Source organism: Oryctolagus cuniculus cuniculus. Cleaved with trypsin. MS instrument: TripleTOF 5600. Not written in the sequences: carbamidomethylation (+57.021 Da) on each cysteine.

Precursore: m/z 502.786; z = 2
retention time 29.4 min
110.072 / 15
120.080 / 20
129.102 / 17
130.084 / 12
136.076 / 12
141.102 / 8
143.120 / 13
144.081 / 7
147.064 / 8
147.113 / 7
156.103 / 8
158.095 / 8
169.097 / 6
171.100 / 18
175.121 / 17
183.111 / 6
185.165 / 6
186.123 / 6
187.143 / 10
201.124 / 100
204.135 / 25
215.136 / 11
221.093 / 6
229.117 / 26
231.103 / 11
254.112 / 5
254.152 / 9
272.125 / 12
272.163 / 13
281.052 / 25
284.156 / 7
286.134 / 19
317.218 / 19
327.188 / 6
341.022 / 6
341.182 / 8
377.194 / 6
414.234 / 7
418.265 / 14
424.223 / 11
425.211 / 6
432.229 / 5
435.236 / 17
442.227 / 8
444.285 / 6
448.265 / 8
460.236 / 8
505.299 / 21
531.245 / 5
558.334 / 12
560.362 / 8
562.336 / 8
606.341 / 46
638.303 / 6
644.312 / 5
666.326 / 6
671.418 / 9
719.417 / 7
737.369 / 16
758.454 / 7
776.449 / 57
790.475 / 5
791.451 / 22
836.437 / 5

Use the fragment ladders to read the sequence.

The 2+ precursor at m/z 502.786 corresponds to a neutral mass of 1003.557 Da.

y series (read from the C-terminus; start 19.018, water plus a proton):
y1 147.113: +128.095 = K
y2 204.135: +57.022 = G
y3 317.218: +113.083 = L/I
y4 418.265: +101.047 = T
y5 505.299: +87.034 = S
y6 606.341: +101.042 = T
y7 719.417: +113.076 = L/I
y8 776.449: +57.032 = G
MH+ exceeds the last y ion by 228.12, corresponding to a mass that would fit D + L/I, or E + V

Reading, N- to C-terminus: [gap 228.12]GLTSTLGK (unresolved stretches are given as masses). L = Leu or Ile.

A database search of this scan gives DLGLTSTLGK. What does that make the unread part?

Gap 228.12 -> DL (228.111)
Total: 1003.555 Da calculated, 1003.557 Da from the precursor.

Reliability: 0.99
Explained peaks:
mz,ion
201.124,a2
776.449,y8
606.341,y6
229.117,b2
204.135,y2
505.299,y5
317.218,y3
129.102,y1-H2O
418.265,y4
130.084,y1-NH3
147.113,y1
719.417,y7
758.454,y8-H2O
186.123,y2-H2O